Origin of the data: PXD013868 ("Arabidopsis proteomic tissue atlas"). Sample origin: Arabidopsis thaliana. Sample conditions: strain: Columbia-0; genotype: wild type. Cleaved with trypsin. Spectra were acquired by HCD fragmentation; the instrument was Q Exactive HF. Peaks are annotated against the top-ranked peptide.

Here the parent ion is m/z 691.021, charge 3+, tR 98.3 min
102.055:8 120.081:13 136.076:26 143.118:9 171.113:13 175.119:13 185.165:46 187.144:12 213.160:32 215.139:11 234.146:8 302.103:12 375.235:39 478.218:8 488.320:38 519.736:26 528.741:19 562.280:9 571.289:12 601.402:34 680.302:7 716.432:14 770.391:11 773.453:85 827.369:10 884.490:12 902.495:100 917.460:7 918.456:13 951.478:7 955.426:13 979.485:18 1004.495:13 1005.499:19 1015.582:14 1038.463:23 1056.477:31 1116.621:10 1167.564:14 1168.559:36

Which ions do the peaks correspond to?
ion	m/z
Imm-E	102.055
Imm-F	120.081
a2	143.118
b2	171.113
y1	175.119
int. TI-CO	187.144
int. TI	215.139
y3	375.235
b8++	478.218
y4	488.320
b9-H2O++	519.736
b9++	528.741
y5	601.402
b6	680.302
y6	716.432
y7	773.453
b7	827.369
y8-H2O	884.490
y8	902.495
b8	955.426
y17++	979.485
y9	1015.582
b9-H2O	1038.463
b9	1056.477
y10	1116.621

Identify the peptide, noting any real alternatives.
{"LGNEEHFQTIEGDLLSLR": "99%"}

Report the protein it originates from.
Nucleoporin (At4g31570, F4JSP7), residues 1683 to 1700; number of other genes with the same peptide: 5.

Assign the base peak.
m/z 902.495 = y8; the last 8 residues (EGDLLSLR), charge 1+.

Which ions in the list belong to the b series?
b2, b6, b7, b8 and b9.

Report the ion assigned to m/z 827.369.
The annotation at m/z 827.369 is b7, which stands for the first 7 residues (LGNEEHF), charge 1+.